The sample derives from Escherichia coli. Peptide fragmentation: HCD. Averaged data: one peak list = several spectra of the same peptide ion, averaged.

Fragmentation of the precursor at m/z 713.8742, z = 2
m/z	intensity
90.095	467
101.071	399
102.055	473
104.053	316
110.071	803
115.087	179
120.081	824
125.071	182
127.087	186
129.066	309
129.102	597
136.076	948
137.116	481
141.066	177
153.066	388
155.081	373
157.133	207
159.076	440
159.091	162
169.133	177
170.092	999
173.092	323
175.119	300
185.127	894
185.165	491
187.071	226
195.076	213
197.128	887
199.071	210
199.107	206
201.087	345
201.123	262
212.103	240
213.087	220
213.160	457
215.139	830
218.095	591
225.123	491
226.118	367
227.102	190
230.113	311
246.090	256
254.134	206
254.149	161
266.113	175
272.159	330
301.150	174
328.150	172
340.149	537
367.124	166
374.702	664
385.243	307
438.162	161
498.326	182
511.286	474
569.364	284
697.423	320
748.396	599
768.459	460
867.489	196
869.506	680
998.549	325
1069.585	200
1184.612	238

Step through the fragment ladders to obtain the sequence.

The precursor m/z of 713.8742 at charge 2+ translates to a neutral mass of 1425.734 Da.

y series read C-terminus first; origin at water plus a proton (19.018):
y1 185.127: +166.109 = R(+10.01)
y2 272.159: +87.032 = S
y3 385.243: +113.084 = L/I
y4 498.326: +113.083 = L/I
y5 569.364: +71.038 = A
y6 697.423: +128.059 = Q
y7 768.459: +71.036 = A
y8 869.506: +101.047 = T
y9 998.549: +129.043 = E
y10 1069.585: +71.036 = A
y11 1184.612: +115.027 = D
Gap from the last y ion to MH+: 242.13 = a gap consistent with E + L/I, or K + N

That gives [242.13 Da]DAETAQALLSR[Label:13C(6)15N(4)]; these steps do not settle the rest. Mass does not tell L from I, so L stands for either.

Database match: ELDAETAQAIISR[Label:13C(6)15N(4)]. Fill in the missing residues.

242.13 = EL (calculated 242.127)
Total: 1425.734 Da calculated, 1425.734 Da from the precursor.

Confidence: 99%
Annotation:
mz,ion
101.071,imm. Q
102.055,a1
185.127,y1
215.139,a2
225.123,b2-H2O
254.149,y2-H2O
272.159,y2
301.150,int. TAQ
340.149,b3-H2O
385.243,y3
498.326,y4
569.364,y5
697.423,y6
768.459,y7
869.506,y8
998.549,y9
1069.585,y10
1184.612,y11